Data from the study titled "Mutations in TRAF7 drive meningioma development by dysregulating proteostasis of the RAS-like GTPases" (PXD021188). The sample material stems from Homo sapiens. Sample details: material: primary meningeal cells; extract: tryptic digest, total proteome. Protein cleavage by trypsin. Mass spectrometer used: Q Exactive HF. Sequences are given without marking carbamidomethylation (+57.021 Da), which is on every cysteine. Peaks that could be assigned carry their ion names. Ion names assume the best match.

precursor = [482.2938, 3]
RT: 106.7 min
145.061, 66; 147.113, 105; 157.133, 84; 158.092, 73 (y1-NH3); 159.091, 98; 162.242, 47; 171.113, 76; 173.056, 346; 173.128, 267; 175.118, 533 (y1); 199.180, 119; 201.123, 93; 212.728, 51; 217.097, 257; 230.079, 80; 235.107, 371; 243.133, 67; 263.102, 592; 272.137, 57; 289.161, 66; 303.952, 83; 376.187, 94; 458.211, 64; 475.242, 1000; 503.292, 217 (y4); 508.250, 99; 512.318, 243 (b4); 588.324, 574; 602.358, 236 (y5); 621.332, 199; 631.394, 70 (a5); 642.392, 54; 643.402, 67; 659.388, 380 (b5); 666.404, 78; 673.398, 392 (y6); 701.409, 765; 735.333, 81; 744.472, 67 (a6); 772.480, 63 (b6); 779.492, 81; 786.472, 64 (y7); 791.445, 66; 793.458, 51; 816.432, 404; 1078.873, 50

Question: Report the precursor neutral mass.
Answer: 1443.860 Da, where the mass equals 3 times (m/z − 1.00728).

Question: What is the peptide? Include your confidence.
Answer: RILEFIAVSQLR (very high, 99%)

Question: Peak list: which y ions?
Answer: y1, y4, y5, y6 and y7.

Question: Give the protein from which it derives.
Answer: Lon protease homolog, mitochondrial (LONP1, P36776), residues 500 to 511.

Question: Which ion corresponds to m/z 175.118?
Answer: The ion y1 gives the peak at m/z 175.118; it corresponds to the last residue (R), charge 1+.